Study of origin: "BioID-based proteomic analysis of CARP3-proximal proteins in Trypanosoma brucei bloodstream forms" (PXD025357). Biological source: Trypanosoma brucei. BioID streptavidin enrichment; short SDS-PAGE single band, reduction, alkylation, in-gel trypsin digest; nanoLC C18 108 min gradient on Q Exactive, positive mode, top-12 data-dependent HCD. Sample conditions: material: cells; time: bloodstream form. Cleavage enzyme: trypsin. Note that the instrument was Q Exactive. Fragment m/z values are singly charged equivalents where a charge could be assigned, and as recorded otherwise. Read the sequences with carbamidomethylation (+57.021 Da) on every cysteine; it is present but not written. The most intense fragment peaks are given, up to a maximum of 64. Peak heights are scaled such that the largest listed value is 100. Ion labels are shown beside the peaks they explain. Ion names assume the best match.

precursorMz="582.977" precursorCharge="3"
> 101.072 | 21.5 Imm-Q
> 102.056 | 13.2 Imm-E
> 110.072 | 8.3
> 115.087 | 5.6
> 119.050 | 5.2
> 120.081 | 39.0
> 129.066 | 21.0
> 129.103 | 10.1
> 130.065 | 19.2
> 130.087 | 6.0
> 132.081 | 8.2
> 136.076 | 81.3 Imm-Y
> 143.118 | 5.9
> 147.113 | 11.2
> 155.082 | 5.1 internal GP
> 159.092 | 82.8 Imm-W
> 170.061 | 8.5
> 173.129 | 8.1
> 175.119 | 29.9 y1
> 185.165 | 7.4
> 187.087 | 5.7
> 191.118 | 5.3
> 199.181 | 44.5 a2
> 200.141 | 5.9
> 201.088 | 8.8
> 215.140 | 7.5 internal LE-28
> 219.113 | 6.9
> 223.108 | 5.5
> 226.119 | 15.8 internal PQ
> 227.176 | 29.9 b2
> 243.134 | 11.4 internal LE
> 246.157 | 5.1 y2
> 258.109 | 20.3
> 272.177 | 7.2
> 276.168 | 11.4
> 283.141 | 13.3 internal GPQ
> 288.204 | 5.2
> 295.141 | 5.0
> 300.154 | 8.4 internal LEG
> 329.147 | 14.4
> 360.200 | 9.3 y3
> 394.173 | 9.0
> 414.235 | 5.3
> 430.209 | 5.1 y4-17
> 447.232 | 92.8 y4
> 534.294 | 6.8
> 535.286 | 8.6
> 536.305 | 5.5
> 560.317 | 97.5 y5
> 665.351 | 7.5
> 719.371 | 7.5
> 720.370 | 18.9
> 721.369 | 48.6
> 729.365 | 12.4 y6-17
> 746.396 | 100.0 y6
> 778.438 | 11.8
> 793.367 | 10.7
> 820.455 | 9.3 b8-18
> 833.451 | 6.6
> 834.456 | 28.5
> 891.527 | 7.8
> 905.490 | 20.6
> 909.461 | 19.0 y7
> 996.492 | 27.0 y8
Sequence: LLLEGPQSYWLSNAR - 0.99
Theoretical neutral mass: 1745.9101 Da | Matched intensity: 61% | Bonds covered: 9 of 14 | From protein: Adenylosuccinate synthetase (Tb11.02.1120, Q386E7) | Protein positions: 309-323 | Protein's organism: Trypanosoma brucei